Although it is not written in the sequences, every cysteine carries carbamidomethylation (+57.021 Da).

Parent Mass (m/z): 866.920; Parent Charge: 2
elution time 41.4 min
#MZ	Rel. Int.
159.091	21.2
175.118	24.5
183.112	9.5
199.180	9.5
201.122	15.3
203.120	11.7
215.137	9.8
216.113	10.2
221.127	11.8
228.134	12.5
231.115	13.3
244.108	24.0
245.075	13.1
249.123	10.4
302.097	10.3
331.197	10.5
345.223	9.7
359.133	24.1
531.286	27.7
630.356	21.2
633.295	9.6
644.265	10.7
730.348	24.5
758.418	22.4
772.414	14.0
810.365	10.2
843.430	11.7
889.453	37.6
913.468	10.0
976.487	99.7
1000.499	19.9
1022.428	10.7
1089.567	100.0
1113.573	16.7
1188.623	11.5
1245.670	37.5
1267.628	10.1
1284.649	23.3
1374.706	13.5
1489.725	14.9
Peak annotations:
y1	175.118
y3	345.223
y5	531.286
y6	630.356
y7	758.418
y8	889.453
y9	976.487
y10	1089.567
y11	1188.623
y12	1245.670
y13	1374.706
y14	1489.725
b2	244.108
b3	359.133
b6	644.265
a2	216.113
internal LS-H2O	183.112
internal LS	201.122
internal QV	228.134
internal DE	245.075
internal DEG	302.097
imm W	159.091
What it could be:
- GWDEGVLSMQVGEVAR (0.99)
Modified residues: none
Elemental formula: C74H117N21O25S

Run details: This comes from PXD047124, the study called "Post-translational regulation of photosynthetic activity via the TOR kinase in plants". organism=Nicotiana benthamiana. The sample: material: leaf; treatment: biotin labelling; time: 30 min; extract: streptavidin enrichment of biotinylated proteins. Proteolytic enzyme: trypsin. Instrument: Q Exactive, HCD.